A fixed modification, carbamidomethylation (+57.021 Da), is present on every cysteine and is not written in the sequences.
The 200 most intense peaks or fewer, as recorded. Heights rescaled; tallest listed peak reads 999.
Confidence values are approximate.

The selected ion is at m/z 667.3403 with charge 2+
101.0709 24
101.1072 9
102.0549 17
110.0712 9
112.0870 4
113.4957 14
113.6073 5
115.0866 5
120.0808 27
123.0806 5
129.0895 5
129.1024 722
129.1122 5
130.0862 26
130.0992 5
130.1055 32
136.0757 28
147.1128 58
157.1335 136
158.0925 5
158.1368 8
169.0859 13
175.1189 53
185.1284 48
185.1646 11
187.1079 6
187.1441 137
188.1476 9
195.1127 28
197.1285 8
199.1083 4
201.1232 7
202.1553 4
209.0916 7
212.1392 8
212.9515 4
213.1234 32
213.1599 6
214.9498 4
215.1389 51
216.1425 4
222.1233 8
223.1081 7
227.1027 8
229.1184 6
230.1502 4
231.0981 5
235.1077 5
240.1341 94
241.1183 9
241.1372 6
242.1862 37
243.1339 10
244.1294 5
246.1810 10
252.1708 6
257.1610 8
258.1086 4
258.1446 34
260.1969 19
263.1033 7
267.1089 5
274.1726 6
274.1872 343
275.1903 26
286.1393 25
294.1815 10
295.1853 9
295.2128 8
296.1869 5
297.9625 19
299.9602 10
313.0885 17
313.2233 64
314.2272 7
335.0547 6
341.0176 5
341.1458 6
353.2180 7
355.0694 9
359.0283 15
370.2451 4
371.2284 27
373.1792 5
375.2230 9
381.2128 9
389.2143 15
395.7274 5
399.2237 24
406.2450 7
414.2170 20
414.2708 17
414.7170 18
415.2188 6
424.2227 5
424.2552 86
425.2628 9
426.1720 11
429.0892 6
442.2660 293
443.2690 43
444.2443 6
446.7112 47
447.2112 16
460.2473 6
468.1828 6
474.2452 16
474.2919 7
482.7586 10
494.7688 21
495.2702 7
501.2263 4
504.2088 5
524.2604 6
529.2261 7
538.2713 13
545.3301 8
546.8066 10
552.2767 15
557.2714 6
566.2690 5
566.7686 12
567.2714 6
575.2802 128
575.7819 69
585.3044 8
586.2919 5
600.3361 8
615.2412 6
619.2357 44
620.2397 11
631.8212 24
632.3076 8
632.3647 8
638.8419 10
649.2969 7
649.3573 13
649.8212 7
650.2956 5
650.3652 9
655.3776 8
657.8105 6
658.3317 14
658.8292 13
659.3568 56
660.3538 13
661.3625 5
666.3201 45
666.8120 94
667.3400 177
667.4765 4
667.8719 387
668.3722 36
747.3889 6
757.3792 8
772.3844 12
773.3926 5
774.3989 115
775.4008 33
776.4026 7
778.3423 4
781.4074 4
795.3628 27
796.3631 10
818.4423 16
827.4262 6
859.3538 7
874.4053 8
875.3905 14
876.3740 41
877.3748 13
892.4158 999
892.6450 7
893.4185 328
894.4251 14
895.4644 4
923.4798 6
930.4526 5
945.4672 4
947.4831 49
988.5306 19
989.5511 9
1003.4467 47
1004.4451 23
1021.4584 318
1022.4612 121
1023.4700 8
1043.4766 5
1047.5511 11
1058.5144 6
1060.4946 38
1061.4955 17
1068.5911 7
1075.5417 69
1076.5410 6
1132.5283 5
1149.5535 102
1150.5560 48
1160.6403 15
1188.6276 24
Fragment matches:
y1 +R: 175.1189
y2 +V: 274.1872
y3 +D: 389.2143
y4 +Y: 552.2767
y6 +EN: 795.3628
y7 +P: 892.4158
y7^2: 446.7112
y8 +E: 1021.4584
y9 +K: 1149.5535
y9^2: 575.2802
y10^2 +L: 631.8212
b2 +AL: 185.1284
b3 +K: 313.2233
b4 +E: 442.2660
b8: 945.4672
b9 +D: 1060.4946
y1-NH3: 158.0925
y2-NH3: 257.1610
y5-NH3: 649.2969
y6-NH3: 778.3423
y7-H2O: 874.4053
y7-NH3: 875.3905
y8-H2O: 1003.4467
y9-NH3: 1132.5283
y9-H2O^2: 566.2690
y9-NH3^2: 566.7686
b3-H2O: 295.2128
b4-H2O: 424.2552
b9-NH3: 1043.4766
a2: 157.1335
a4: 414.2708
precursor-H2O^2: 658.3317
precursor^2: 667.3400
internal-EP-CO: 199.1083
internal-EP-H2O: 209.0916
internal-EP: 227.1027
internal-KE-CO: 230.1502
internal-KE-H2O: 240.1341
internal-LK: 242.1862
internal-KE: 258.1446
internal-PEN: 341.1458
internal-LKE-H2O: 353.2180
internal-LKE: 371.2284
internal-PENY: 504.2088
internal-PENYD: 619.2357
immonium K: 101.1072
immonium E: 102.0549
immonium R-NH3: 112.0870
immonium R: 129.1122
immonium Y: 136.0757
a2 M+1: 158.1368
internal-KE-H2O M+1: 241.1372
y2 M+1: 275.1903
b3 M+1: 314.2272
b4-H2O M+1: 425.2628
b4 M+1: 443.2690
y7^2 M+1: 447.2112
y9-NH3^2 M+1: 567.2714
y9^2 M+1: 575.7819
internal-PENYD M+1: 620.2397
y5-NH3 M+1: 650.2956
precursor-H2O^2 M+1: 658.8292
y6 M+1: 796.3631
y7 M+1: 893.4185
y7 M+2: 894.4251
y8-H2O M+1: 1004.4451
y8 M+1: 1022.4612
y8 M+2: 1023.4700
b9 M+1: 1061.4955
y9 M+1: 1150.5560
Peptide: ALKEPENYDVR (confidence 99%)
Modifications: none | Formula: C58H92N16O20 | Monoisotopic mass: 1332.6674 Da | Precursor error: -1.0 ppm | Bonds covered: 9 of 10 | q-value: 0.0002

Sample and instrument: The digestion used trypsin. Note that the data were acquired on Orbitrap Exploris 480 with HCD fragmentation.